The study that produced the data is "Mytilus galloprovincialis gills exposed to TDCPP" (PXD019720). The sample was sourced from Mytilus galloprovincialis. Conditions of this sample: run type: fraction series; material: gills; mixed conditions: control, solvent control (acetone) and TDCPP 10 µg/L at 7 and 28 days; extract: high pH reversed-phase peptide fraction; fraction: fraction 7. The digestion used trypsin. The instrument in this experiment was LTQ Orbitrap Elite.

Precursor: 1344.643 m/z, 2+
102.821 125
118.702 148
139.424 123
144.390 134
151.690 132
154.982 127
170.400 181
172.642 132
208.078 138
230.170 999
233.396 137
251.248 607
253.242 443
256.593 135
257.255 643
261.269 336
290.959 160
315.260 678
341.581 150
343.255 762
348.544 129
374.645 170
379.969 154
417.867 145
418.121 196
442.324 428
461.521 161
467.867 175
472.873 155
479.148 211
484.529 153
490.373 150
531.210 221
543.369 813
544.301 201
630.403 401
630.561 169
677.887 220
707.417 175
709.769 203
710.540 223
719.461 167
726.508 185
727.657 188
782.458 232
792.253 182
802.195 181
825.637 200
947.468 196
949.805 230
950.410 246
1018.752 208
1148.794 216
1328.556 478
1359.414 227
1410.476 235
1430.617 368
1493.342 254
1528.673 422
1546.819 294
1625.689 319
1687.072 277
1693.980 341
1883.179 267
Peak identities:
- 950.41: y(8)
- 1328.56: y(11) +SQY
- 1528.67: y(13) +VT
- 343.26: b(1) +[TMT6plex]-L
- 442.32: b(2) +V
- 543.37: b(3) +T
- 630.40: b(4) +S
- 315.26: a(1)
- 418.12: PC[Carbamidomethyl]C[Carbamidomethyl] internal
- 230.17: tag ion
Interpretation: [TMT6plex]-LVTSPC[Carbamidomethyl]C[Carbamidomethyl]IVTSQYGWSANMER, probability 90%
PTMs: a TMT 6/10/11-plex tag on the N-terminus, carbamidomethylation on C6 and carbamidomethylation on C7
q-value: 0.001
Precursor neutral mass: 2687.271 Da